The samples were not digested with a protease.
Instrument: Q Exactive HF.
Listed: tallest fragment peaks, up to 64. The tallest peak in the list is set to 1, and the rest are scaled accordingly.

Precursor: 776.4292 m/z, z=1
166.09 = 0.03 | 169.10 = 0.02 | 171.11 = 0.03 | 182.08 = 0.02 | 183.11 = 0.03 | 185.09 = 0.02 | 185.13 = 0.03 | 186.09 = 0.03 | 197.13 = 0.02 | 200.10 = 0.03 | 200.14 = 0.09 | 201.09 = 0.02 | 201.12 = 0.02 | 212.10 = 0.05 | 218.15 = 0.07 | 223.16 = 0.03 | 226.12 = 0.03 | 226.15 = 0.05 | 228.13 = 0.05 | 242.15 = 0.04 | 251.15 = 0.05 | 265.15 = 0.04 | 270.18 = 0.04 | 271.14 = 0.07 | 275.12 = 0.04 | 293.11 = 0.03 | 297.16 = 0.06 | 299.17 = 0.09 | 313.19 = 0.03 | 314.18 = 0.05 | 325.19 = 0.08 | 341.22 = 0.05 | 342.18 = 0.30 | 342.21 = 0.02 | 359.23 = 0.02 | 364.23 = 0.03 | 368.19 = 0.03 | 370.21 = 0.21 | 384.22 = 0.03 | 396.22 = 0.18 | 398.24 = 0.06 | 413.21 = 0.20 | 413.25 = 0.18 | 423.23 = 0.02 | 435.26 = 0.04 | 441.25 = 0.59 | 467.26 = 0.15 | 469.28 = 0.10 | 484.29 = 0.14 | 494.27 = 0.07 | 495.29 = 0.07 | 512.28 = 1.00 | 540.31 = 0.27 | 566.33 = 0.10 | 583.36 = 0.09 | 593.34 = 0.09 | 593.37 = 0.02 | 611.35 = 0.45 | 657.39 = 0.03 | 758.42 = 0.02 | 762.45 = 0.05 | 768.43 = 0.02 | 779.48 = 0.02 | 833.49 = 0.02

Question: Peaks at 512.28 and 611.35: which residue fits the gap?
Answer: The interval measures 99.07 and matches valine (V), residue mass 99.07.

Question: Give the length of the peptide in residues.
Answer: Its length is 9 residues.

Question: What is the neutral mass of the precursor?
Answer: The m/z less the proton mass (1.00728), all multiplied by 1, is 775.422 Da.

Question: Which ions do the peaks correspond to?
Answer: 166.09 = y(1) +F | 265.15 = y(2) +V | 435.26 = y(4) +VA | 271.14 = b(4) | 342.18 = b(5) +A | 441.25 = b(6) +V | 512.28 = b(7) +A | 611.35 = b(8) +V | 423.23 = b(6)-H2O | 494.27 = b(7)-H2O | 593.34 = b(8)-H2O | 314.18 = a(5) | 413.25 = a(6) | 484.29 = a(7) | 583.36 = a(8) | 758.42 = precursor-H2O | 171.11 = int(AV) | 200.10 = int(AAG) | 228.13 = int(GAV) | 242.15 = int(AVA) | 270.18 = int(VAV) | 299.17 = int(AGAV) | 341.22 = int(AVAV)

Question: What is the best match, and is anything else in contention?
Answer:
1. AAAGAVAVF	0.99

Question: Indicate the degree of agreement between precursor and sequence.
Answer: Expected m/z 776.4301; deviation -1.2 ppm.